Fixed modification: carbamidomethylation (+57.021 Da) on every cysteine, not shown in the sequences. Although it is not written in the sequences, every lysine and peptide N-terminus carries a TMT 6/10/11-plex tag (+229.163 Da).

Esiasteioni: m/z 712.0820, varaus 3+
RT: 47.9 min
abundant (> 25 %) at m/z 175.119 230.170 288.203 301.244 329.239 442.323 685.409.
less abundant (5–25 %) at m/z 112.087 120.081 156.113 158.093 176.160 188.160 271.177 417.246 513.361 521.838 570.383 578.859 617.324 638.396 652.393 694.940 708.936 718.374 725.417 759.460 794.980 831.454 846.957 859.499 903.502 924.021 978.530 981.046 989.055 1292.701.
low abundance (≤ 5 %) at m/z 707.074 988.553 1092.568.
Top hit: VLAGDKNFITAEELR (confident)
Modified residues: only the fixed ones; Monoisotopic mass: 2133.2199 Da; Mass error: +2.0 ppm; Intensity explained: 87%; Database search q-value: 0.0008; Precursor neutral mass: 2133.224 Da
Ion assignments:
* 230.170 = whole tag
* 288.203 = y2
* 175.119 = y1
* 329.239 = b1
* 685.409 = b5
* 442.323 = b2
* 301.244 = a1
* 725.417 = y10++
* 652.393 = b8++
* 578.859 = b7++
* 859.499 = b12++
* 513.361 = b3
* 158.093 = y1-NH3
* 417.246 = y3
* 271.177 = y2-NH3
* 718.374 = y6
* 708.936 = b9++
* 903.502 = y14++
* 924.021 = b13++
* 759.460 = b10++
* 521.838 = b6++
* 794.980 = b11++
* 846.957 = y13++
* 112.087 = R-NH3 immonium
* 978.530 = y8
* 617.324 = y5
* 120.081 = F immonium
* 831.454 = y7
* 570.383 = b4
* 1092.568 = y9

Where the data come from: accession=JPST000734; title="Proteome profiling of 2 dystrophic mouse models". Species: Mus musculus. Recorded for this sample: strain: C57BL/6 background; material: tibialis anterior muscle; health: mixed: healthy and Duchenne muscular dystrophy models; time: 16 weeks of age; multiplexed genotypes: wild type, mdx, mdx52 (3 mice each); fraction: IEF fraction 59. Enzyme used for proteolysis: trypsin. Instrument: Q Exactive; fragmentation: HCD.